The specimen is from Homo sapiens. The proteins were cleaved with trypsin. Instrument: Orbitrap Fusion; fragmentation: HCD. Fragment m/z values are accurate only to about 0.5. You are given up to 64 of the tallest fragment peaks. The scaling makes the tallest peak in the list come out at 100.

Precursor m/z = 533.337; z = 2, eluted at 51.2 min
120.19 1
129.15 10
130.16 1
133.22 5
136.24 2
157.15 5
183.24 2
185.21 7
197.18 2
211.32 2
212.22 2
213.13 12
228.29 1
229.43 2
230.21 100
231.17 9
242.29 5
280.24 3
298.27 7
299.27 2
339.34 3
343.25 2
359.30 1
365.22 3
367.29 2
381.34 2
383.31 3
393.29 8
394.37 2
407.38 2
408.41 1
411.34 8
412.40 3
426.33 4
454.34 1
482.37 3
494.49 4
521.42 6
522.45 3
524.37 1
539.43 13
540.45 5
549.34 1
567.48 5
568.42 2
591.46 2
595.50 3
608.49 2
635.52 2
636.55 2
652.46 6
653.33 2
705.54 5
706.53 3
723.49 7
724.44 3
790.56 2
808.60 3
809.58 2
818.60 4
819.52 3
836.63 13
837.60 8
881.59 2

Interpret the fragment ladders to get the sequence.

Given a precursor m/z of 533.337 and a charge of 2+, the neutral mass equals 1064.659 Da.

From the C-terminus, the y series, with water plus one proton (19.018) as its origin:
y1 133.22: +114.20 = N
y2 230.21: +96.99 = P
y3 343.25: +113.04 = L/I
How far from the last y ion to MH+? 722.42 = unidentified residues

b ladder, read from the N-terminal end, beginning with a proton (1.007):
b2 185.21: +184.20 = possibly A + L/I, or P + S (order not shown)
b3 298.27: +113.06 = L/I
b4 426.33: +128.06 = K/Q
b6 636.55: +210.22 = possibly L/I + P (order not shown)
b7 723.49: +86.94 = S
b8 836.63: +113.14 = L/I
Gap between the last b ion and the whole peptide (MH+, less water): 211.03 = possibly N + P (order not shown)

Reading, N- to C-terminus: [184.20]L(K/Q)[210.22]SLPN (unresolved stretches are given as masses). L is written for L/I.

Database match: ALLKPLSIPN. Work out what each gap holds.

184.20 = AL (calculated 184.121)
210.22 = PL (calculated 210.137)
Total: 1064.659 Da calculated, 1064.659 Da from the precursor.

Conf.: fairly confident, 95%
Identified fragments:
133.22 y1
230.21 y2
343.25 y3
185.21 b2
298.27 b3
426.33 b4
636.55 b6
723.49 b7
836.63 b8
213.13 y2-17
280.24 b3-18
705.54 b7-18
818.60 b8-18
157.15 a2
608.49 a6
808.60 a8
724.44 b7 isotope
837.60 b8 isotope